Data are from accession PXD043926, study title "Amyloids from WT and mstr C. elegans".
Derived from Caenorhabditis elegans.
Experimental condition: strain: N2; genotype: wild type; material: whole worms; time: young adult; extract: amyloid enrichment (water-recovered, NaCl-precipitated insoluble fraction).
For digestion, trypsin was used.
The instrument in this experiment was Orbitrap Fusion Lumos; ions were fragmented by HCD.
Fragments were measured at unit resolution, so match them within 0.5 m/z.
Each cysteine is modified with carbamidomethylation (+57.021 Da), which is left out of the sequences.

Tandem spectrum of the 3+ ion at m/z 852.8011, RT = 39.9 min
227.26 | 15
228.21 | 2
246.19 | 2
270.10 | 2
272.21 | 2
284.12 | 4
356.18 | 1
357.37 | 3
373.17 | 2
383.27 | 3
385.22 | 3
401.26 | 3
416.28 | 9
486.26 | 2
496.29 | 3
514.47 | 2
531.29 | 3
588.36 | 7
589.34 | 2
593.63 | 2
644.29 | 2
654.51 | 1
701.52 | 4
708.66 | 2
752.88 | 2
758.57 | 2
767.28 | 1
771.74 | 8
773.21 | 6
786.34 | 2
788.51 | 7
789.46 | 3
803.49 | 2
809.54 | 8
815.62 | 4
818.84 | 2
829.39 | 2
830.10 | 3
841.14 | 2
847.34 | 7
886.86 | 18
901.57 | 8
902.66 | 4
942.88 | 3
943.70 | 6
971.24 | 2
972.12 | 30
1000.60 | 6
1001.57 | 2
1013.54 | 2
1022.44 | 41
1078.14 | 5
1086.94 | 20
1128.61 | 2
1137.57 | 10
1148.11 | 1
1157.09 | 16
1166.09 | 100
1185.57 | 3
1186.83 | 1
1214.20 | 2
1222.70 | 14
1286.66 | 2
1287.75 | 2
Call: ILGTETGINLEETGKVLSIGDGIAR (very high, 99%)
Elemental formula: C110H190N30O39; Calculated monoisotopic mass: 2555.3806 Da; Error: +0.3 ppm; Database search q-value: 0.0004; Protein: ATP synthase subunit alpha, mitochondrial (atp-1, Q9XXK1); Order not fixed by the main ion series: T6-I8, N9-L10, T13-K15, G22-R25
Peaks accounted for: 227.26 [b2+]; 284.12 [b3+]; 385.22 [b4+]; 416.28 [y4+]; 496.29 [b5-H2O+]; 531.29 [y5+]; 588.36 [y6+]; 589.34 [y6+ isotope]; 701.52 [y7+]; 708.66 [y14++]; 773.21 [y15++]; 788.51 [y8+]; 789.46 [y8+ isotope]; 886.86 [y17++]; 901.57 [y9+]; 902.66 [y9+ isotope]; 1000.60 [y10+]; 1001.57 [y10+ isotope]; 1022.44 [y20++]; 1086.94 [y21++]; 1137.57 [y22++]; 1157.09 [y23-NH3++ or y23-H2O++]; 1166.09 [y23++]; 1286.66 [y13+]; 1287.75 [y13+ isotope]